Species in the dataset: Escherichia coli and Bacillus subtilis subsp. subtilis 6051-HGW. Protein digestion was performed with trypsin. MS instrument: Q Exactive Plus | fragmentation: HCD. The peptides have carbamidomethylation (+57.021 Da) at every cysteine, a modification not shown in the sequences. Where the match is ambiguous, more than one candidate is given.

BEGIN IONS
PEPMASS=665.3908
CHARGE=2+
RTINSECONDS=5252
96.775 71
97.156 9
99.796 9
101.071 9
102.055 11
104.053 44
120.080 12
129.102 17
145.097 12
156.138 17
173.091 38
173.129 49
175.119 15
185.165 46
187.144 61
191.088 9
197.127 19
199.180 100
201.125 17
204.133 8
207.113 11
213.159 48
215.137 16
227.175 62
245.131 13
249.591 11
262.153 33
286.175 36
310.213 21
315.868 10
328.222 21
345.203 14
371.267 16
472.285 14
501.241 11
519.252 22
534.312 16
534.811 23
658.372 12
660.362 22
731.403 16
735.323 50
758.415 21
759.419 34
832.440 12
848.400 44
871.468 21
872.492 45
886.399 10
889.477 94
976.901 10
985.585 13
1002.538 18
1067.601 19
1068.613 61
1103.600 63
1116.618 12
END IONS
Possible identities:
1) LITIGTAGILDSR, 99%
PTMs: none
Calculated monoisotopic mass: 1328.7664 Da
Matched intensity: 35%
Backbone bonds with an ion: 8 of 12
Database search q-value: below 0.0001
Protein: Uncharacterized protein YheG (yheG, O07548)
Peak assignments:
175.119  y1
199.180  a2
227.175  b2
262.153  y2
310.213  b3-H2O
328.222  b3
660.362  y6
731.403  y7
832.440  y8
871.468  y9-H2O
889.477  y9
1068.613  b11
1103.600  y11